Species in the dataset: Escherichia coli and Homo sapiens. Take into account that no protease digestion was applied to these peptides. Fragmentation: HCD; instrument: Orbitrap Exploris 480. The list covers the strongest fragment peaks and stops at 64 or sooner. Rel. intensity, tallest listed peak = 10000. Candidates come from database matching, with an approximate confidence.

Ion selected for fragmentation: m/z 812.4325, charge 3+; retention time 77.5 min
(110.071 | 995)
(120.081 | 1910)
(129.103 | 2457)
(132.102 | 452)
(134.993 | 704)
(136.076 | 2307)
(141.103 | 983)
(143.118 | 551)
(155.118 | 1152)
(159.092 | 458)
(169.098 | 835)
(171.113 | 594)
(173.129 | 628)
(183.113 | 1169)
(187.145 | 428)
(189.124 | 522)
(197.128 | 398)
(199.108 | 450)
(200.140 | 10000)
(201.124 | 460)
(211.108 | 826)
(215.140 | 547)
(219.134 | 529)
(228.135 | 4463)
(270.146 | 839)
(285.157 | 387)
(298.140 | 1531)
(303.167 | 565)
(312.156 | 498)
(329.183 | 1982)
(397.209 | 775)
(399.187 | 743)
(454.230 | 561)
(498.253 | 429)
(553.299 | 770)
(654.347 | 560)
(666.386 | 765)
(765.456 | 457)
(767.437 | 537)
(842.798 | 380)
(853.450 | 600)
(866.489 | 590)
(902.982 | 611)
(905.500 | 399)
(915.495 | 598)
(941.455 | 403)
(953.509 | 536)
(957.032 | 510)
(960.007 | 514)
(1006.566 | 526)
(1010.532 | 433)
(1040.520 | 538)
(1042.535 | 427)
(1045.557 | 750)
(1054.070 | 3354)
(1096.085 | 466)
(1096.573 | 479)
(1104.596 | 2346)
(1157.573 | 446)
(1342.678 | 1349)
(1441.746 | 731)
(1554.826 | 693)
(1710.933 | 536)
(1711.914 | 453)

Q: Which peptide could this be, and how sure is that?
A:
- NITPAEVGVLVGKDRSSFYVNGL	99%

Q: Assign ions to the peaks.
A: {"y1": 132.102, "y2": 189.124, "y3": 303.167, "y9": 1042.535, "y12": 1342.678, "y13": 1441.746, "y14": 1554.826, "y16": 1710.933, "y17^2": 905.500, "y20^2": 1054.070, "y21^2": 1104.596, "b2": 228.135, "b3": 329.183, "y2-H2O": 171.113, "y3-H2O": 285.157, "y20-NH3^2": 1045.557, "y21-NH3^2": 1096.085, "b2-NH3": 211.108, "b3-NH3": 312.156, "a2": 200.140, "internal PA-CO": 141.103, "internal PA": 169.098, "internal IT-CO": 187.145, "internal IT-H2O": 197.128, "internal TP": 199.108, "internal IT": 215.140, "internal TPA": 270.146, "internal PAE": 298.140, "internal PAEV": 397.209, "internal TPAE": 399.187, "internal PAEVG": 454.230, "internal PAEVGV": 553.299, "F immonium": 120.081, "Y immonium": 136.076}

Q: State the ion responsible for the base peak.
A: The ion at m/z 200.140 is a2, corresponding to the first 2 residues (NI), charge 1+, minus CO.

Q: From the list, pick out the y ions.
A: y1, y2, y3, y9, y12, y13, y14, y16, y17, y20 and y21.